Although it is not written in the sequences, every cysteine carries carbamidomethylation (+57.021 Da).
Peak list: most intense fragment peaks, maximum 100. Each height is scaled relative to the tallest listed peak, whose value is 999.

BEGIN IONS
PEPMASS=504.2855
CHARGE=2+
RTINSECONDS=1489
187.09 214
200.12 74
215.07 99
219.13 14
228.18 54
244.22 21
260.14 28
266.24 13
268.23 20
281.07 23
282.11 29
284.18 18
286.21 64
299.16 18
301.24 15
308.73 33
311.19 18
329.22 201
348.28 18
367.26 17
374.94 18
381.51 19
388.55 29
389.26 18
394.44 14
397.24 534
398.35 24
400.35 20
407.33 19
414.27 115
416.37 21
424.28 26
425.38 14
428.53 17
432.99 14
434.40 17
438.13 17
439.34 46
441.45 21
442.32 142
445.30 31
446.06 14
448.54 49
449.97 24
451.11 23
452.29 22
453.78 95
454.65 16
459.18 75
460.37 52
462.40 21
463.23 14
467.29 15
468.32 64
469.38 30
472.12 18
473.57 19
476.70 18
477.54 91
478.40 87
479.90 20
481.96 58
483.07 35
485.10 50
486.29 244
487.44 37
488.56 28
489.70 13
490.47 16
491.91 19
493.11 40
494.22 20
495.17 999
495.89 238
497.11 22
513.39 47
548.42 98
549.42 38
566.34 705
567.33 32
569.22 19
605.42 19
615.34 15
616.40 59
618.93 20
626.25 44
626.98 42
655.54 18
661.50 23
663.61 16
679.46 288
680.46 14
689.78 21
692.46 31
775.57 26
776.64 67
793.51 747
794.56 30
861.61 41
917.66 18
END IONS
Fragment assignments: 793.51 [y7]; 566.34 [y5]; 397.24 [y7²⁺]; 679.46 [y6]; 187.09 [a2]; 329.22 [b3]; 442.32 [b4]; 414.27 [a4]; 215.07 [b2]; 453.78 [y8²⁺]; 513.39 [b5]; 861.61 [b8]; 567.33 [y5 M+1]; 794.56 [y7 M+1]; 424.28 [b4-H2O]; 680.46 [y6 M+1]
Hits:
1. TLNIAPNHK (confidence 99%)
PTMs: none | Elemental formula: C44H74N14O13 | Calculated monoisotopic mass: 1006.5560 Da | Bond coverage: 6 of 8 | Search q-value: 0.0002 | Protein's organism: Staphylococcus aureus | Measured neutral mass: 1006.556 Da

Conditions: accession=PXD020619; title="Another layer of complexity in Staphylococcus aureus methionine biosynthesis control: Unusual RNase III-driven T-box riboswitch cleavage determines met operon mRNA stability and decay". The sample was prepared from Staphylococcus aureus subsp. aureus str. Newman. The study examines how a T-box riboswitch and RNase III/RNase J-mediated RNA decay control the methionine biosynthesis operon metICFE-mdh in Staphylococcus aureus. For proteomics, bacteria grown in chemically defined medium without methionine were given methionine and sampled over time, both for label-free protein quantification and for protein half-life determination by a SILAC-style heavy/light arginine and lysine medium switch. Proteins were cut into peptides with trypsin. Fragmentation: CID. MS2 resolution: low (0.5 m/z tolerance).